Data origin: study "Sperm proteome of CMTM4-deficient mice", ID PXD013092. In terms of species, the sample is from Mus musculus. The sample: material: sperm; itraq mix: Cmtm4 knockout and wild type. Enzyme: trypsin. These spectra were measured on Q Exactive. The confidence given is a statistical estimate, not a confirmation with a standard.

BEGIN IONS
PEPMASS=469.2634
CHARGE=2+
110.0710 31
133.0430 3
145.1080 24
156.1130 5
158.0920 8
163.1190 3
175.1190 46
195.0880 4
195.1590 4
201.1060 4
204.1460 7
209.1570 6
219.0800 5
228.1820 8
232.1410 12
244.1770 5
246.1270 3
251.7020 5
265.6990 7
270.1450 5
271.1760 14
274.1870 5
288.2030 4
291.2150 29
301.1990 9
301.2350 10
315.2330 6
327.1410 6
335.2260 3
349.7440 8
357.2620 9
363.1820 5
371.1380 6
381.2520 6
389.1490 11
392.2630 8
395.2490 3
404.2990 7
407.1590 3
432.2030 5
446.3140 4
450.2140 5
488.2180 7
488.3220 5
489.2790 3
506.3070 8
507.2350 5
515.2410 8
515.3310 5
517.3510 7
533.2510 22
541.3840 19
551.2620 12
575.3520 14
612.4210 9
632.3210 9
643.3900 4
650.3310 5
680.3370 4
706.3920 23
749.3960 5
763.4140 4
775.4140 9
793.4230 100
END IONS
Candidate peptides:
* (+144.10)-SMSTVIR	90%
Mods: an iTRAQ 4-plex tag on the N-terminus | Elemental formula: C36[13C]3H72N11[15N]O12S | Calculated monoisotopic mass: 936.5184 Da | Bond coverage: 6 of 6 | Order not fixed by the main ion series: none
Identified fragments: y1 (175.1190), y2 (288.2030), y4 (488.3220), y5 (575.3520), y6 (706.3920), b1 (232.1410), b2 (363.1820), b3 (450.2140), b4 (551.2620), b5 (650.3310), b6 (763.4140), y1-17 (158.0920), y2-17 (271.1760), b3-18 (432.2030), b4-18 (533.2510), b5-18 (632.3210), a1 (204.1460), whole tag (145.1080)